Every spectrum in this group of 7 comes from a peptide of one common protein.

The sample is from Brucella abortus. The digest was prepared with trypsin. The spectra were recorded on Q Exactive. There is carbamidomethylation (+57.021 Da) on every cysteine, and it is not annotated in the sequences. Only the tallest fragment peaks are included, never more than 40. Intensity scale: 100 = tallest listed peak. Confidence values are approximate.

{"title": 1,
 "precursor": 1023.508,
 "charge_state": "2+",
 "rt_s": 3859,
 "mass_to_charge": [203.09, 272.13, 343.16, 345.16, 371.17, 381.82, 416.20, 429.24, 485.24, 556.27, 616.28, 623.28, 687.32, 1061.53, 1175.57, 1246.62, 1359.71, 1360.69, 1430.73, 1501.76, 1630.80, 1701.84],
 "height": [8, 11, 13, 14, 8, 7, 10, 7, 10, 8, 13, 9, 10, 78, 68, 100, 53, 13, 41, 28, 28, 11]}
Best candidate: AMAAAEAAIANPLLDETSMR, confident
Assignments: b2 = 203.09, internal AAE = 272.13, internal AAAE = 343.16, b4 = 345.16, b5 = 416.20, b7 = 616.28, y5 = 623.28, b8 = 687.32, y9 = 1061.53, y10 = 1175.57, y11 = 1246.62, y12 = 1359.71, y13 = 1430.73, y14 = 1501.76, y15 = 1630.80, y16 = 1701.84

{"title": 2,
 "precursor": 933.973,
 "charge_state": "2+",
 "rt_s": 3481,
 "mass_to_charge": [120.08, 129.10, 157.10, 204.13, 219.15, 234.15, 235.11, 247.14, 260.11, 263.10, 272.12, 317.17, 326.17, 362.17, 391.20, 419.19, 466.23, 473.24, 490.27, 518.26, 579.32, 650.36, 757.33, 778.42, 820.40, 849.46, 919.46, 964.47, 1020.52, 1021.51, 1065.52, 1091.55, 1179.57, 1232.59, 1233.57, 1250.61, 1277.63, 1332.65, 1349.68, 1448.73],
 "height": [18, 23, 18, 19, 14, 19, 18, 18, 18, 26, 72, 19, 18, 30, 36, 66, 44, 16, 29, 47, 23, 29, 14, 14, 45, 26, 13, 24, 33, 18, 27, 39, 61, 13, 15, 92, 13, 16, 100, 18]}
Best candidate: GVDFVVANTDAQALTMSK, confident
Assignments: immonium F = 120.08, a2 = 129.10, b2 = 157.10, internal FV-CO = 219.15, y2 = 234.15, internal DF-CO = 235.11, internal FV = 247.14, internal DF = 263.10, b3 = 272.12, internal VDF = 362.17, a4 = 391.20, b4 = 419.19, y4 = 466.23, b5 = 518.26, y5 = 579.32, y6 = 650.36, y7 = 778.42, y8 = 849.46, y9 = 964.47, y10 = 1065.52, y11 = 1179.57, y12-H2O = 1232.59, y12-NH3 = 1233.57, y12 = 1250.61, y13-NH3 = 1332.65, y13 = 1349.68, y14 = 1448.73
Further peaks fit a co-eluting peptide: GAMIDTWATVGSCAQIGK/2 at m/z 933.45, with y2 = 204.13, b3 = 260.11, y8 = 820.40, y10 = 1020.52, y11 = 1091.55, y12 = 1277.63

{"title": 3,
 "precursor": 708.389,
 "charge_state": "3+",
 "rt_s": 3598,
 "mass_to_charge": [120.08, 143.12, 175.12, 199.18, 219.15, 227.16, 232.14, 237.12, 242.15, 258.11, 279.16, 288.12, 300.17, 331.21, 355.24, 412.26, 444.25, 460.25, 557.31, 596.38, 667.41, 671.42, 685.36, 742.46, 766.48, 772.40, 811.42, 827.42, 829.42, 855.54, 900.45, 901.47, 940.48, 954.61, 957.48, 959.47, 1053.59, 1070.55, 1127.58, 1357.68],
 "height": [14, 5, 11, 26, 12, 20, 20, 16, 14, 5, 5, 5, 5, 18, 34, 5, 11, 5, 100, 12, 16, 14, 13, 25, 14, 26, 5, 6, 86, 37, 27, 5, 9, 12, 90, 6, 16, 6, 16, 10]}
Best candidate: IIQLGAAVTEGLGAGSQPEVGR, confident
Assignments: y1 = 175.12, a2 = 199.18, y2 = 232.14, internal IQ = 242.15, y5++ = 279.16, internal TEG = 288.12, y3 = 331.21, b3 = 355.24, internal IQLG = 412.26, y4 = 460.25, y5 = 557.31, b6 = 596.38, b7 = 667.41, y6 = 685.36, b8 = 766.48, y7 = 772.40, y8-H2O = 811.42, y8 = 829.42, y9 = 900.45, y20-NH3++ = 940.48, y10 = 957.48, b11 = 1053.59, y11 = 1070.55, y12 = 1127.58, y14 = 1357.68

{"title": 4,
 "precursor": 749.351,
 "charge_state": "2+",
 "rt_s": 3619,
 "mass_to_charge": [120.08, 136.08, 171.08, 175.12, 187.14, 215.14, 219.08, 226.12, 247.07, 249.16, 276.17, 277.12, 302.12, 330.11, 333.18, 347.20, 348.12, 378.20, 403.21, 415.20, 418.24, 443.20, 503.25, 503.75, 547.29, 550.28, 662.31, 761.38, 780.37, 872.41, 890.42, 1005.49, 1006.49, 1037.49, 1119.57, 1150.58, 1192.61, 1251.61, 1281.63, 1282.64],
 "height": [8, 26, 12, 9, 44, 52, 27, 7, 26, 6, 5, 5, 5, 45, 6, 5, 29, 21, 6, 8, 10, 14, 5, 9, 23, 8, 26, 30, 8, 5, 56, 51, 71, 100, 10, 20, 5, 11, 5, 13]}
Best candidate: DMTLFEVDEAATR, confident
Assignments: immonium F = 120.08, y1 = 175.12, a2 = 219.08, b2 = 247.07, y2 = 276.17, internal FE = 277.12, b3-H2O = 330.11, y3 = 347.20, b3 = 348.12, y4 = 418.24, b4-H2O = 443.20, y5 = 547.29, y6 = 662.31, y7 = 761.38, y8-H2O = 872.41, y8 = 890.42, y9 = 1037.49, y10 = 1150.58
Further peaks fit a co-eluting peptide: TLYLPQTEFPMR/2 at m/z 748.39, with b3 = 378.20, y3 = 403.21, y4 = 550.28, y8 = 1005.49, y10 = 1281.63

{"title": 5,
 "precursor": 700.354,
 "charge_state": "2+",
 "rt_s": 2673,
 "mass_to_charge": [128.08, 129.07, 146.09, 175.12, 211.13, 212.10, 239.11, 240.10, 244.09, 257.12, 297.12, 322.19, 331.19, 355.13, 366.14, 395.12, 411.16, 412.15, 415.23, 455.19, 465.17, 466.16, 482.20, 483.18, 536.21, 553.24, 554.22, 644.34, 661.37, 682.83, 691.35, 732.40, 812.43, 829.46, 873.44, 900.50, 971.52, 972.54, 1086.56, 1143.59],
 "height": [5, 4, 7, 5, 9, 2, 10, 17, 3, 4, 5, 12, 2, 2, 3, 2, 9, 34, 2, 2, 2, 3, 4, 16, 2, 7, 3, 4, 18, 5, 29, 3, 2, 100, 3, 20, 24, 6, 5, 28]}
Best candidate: QQGDAAPAPLEFR, confident
Assignments: y1 = 175.12, b2-H2O = 239.11, b2-NH3 = 240.10, internal GDA = 244.09, b2 = 257.12, b3-NH3 = 297.12, y2 = 322.19, b4-H2O = 411.16, b4-NH3 = 412.15, y7++ = 415.23, b5-H2O = 482.20, b5-NH3 = 483.18, b6-H2O = 553.24, b6-NH3 = 554.22, y5-NH3 = 644.34, y5 = 661.37, prec-H2O++ = 691.35, y6 = 732.40, y7-NH3 = 812.43, y7 = 829.46, y8 = 900.50, y10 = 1086.56, y11 = 1143.59

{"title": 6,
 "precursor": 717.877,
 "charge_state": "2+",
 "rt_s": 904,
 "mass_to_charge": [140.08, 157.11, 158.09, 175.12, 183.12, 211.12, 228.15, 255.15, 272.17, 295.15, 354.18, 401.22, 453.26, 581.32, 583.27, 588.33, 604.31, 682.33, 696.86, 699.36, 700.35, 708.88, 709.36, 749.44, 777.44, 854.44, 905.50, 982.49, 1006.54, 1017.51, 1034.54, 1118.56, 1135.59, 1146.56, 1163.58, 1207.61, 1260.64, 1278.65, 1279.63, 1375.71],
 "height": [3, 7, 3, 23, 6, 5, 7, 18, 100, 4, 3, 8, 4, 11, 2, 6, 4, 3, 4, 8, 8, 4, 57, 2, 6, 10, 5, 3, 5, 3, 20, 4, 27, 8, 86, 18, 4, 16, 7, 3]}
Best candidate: RAPQQPVQEEPR, confident
Assignments: y1-H2O = 157.11, y1-NH3 = 158.09, y1 = 175.12, b2-NH3 = 211.12, b2 = 228.15, y2-NH3 = 255.15, y2 = 272.17, internal PQQ = 354.18, y3 = 401.22, b4 = 453.26, b5 = 581.32, internal PVQEE = 583.27, y10++ = 604.31, prec-H2O++ = 708.88, prec-NH3++ = 709.36, a7 = 749.44, b7 = 777.44, y7 = 854.44, b8 = 905.50, y8 = 982.49, a9 = 1006.54, b9-NH3 = 1017.51, b9 = 1034.54, a10 = 1135.59, b10-NH3 = 1146.56, b10 = 1163.58, y10 = 1207.61, b11 = 1260.64, y11 = 1278.65

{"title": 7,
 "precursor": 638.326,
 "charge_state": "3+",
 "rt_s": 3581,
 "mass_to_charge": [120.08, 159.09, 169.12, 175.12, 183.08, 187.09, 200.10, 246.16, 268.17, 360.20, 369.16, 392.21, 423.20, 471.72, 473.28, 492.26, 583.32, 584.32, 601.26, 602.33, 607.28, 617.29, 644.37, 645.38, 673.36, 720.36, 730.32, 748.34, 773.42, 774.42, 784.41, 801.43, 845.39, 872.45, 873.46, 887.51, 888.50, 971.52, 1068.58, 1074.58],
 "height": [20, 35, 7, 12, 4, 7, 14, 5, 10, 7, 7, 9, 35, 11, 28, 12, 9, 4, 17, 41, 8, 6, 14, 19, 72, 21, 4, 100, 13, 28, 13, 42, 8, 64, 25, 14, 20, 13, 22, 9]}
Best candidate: MPAVSDFPPVAQAEINAR, confident
Assignments: immonium F = 120.08, y1 = 175.12, internal AQ = 200.10, y2 = 246.16, internal PAV = 268.17, y3 = 360.20, y7-H2O++ = 392.21, y4 = 473.28, y11++ = 583.32, y5-H2O = 584.32, b6 = 601.26, y5 = 602.33, internal PAVSDF = 617.29, y6 = 673.36, b7-H2O = 730.32, b7 = 748.34, y7 = 801.43, b8 = 845.39, y9 = 971.52, y10 = 1068.58

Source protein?
Cell division protein FtsZ (ftsZ, Q57C84).

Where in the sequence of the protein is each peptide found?
GVDFVVANTDAQALTMSK (40-57), IIQLGAAVTEGLGAGSQPEVGR (61-82), AMAAAEAAIANPLLDETSMR (240-259), DMTLFEVDEAATR (273-285), QQGDAAPAPLEFR (322-334), MPAVSDFPPVAQAEINAR (451-468), RAPQQPVQEEPR (469-480).

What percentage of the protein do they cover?
20% of the protein: 116 of 566 residues.